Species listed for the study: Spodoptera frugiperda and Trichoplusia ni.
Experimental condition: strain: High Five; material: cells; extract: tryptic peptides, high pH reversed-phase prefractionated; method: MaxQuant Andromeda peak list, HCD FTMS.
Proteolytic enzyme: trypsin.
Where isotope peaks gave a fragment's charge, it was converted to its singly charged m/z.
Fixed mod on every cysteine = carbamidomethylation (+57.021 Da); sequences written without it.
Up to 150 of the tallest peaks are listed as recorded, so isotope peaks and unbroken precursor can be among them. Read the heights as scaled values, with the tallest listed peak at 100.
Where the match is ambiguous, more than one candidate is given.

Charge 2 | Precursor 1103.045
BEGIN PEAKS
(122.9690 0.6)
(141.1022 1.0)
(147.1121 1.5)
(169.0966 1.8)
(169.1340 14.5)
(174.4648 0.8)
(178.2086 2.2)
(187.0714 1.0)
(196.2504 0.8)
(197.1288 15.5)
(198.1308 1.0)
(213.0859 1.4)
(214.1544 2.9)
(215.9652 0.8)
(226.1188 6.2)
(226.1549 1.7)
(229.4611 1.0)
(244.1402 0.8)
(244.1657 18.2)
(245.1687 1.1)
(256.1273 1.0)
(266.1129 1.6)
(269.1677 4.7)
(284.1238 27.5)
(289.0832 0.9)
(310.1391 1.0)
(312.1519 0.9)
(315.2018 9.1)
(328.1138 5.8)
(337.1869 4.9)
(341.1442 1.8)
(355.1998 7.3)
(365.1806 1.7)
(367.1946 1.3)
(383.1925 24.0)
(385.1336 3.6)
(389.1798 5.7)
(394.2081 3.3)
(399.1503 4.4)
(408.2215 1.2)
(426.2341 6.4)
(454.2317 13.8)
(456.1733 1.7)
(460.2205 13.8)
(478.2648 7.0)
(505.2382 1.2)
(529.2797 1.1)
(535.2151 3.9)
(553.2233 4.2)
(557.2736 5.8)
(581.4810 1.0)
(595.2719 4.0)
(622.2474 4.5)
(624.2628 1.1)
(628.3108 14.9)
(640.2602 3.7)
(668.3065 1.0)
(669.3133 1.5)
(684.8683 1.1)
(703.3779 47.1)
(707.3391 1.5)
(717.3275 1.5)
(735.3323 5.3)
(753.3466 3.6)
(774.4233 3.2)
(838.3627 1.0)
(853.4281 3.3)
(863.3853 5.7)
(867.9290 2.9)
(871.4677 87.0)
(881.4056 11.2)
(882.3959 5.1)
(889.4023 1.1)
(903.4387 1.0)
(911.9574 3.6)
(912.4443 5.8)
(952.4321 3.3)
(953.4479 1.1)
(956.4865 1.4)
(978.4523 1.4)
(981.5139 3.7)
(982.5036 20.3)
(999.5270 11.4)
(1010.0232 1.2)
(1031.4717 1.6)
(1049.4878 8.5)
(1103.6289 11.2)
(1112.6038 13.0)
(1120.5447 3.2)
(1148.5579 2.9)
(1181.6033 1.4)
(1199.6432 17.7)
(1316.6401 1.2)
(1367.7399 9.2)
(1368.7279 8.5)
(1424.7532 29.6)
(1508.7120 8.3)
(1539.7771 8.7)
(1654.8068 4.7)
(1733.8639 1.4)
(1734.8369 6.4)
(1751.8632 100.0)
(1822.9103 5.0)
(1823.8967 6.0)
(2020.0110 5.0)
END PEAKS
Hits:
* DAPVAPDDGPASLQPAPQYAPK - very strong
Mods: none
Calculated mass: 2204.0750 Da
Share of listed intensity explained: 79%
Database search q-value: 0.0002
Source protein: RalBP1-associated Eps domain-containing protein 1 (LOC113508968, A0A7E5X5G3)
Location: 546-567
Measured neutral mass: 2204.075 Da
Ion assignments: 147.11 is y1 +K; 244.17 is y2 +P; 315.20 is y3 +A; 478.26 is y4 +Y; 703.38 is y6 +PQ; 774.42 is y7 +A; 871.47 is y8 +P; 999.53 is y9 +Q; 1112.60 is y10 +L; 1199.64 is y11 +S; 1367.74 is y13 +PA; 1424.75 is y14 +G; 1539.78 is y15 +D; 1654.81 is y16 +D; 1751.86 is y17 +P; 1822.91 is y18 +A; 911.96 is y18^2+; 1010.02 is y20^2+ +PV; 187.07 is b2 +DA; 284.12 is b3 +P; 383.19 is b4 +V; 454.23 is b5 +A; 838.36 is b9; 226.15 is y2-H2O; 982.50 is y9-NH3; 1733.86 is y17-H2O; 1734.84 is y17-NH3; 867.93 is y17-NH3^2+; 903.44 is y18-NH3^2+; 266.11 is b3-H2O; 365.18 is b4-H2O; 256.13 is a3; 355.20 is a4; 426.23 is a5; 141.10 is int AP-CO; 169.10 is int AP; 169.13 is int PV-CO; 197.13 is int PV; 213.09 is int PD; 226.12 is int QP; 328.11 is int PDD; 341.14 is int DGPA; 385.13 is int PDDG; 389.18 is int PQY; 394.21 is int QPAP; 399.15 is int APDD; 460.22 is int APQY; 553.22 is int PDDGPA; 557.27 is int PAPQY; 595.27 is int PVAPDD; 628.31 is int PAPQYA; 198.13 is int PV isotope; 245.17 is y2 isotope